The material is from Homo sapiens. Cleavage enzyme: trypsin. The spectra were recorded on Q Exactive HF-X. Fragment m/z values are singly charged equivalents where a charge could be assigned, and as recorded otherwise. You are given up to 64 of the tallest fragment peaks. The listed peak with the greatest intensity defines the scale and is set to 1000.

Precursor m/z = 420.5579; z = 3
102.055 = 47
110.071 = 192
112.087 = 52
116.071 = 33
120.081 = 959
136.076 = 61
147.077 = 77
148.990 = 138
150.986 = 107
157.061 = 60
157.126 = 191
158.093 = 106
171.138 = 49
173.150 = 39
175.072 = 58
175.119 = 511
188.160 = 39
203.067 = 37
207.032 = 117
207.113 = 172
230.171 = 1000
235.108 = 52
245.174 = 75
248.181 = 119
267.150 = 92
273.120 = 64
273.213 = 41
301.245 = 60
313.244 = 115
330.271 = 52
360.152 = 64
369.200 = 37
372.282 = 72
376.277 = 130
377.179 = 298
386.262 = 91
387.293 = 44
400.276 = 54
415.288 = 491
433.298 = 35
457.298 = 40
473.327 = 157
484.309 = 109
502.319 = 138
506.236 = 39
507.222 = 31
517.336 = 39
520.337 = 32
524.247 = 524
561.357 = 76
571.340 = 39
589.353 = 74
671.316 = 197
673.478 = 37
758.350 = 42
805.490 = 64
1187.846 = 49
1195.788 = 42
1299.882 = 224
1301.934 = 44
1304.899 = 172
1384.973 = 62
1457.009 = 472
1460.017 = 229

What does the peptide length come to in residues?
Residues: 9.

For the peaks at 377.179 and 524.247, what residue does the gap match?
Delta = 147.068; match: phenylalanine (F) (residue mass 147.068).

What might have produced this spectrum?
GK[TMT6plex]SSFFSDR, almost certain

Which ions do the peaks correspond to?
230.17	whole tag
120.08	F immonium
524.25	y4
175.12	y1
415.29	b2
377.18	y3
671.32	y5
207.11	internal-SF-CO
502.32	b3
484.31	b3-H2O
158.09	y1-NH3
147.08	internal-SS-CO
561.36	a4
589.35	b4
273.12	y2-NH3
360.15	y3-NH3
157.06	internal-SS-H2O
175.07	internal-SS
112.09	R-NH3 immonium
235.11	internal-SF
387.29	a2
758.35	y6
506.24	y4-H2O
571.34	b4-H2O
203.07	internal-SD
507.22	y4-NH3

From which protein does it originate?
ATP-dependent RNA helicase DDX3X (DDX3X, O00571), residues 80 to 88.

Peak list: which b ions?
b2, b3 and b4.

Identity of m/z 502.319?
m/z 502.319 is assigned as b3, that is, the first 3 residues (GKS), charge 1+.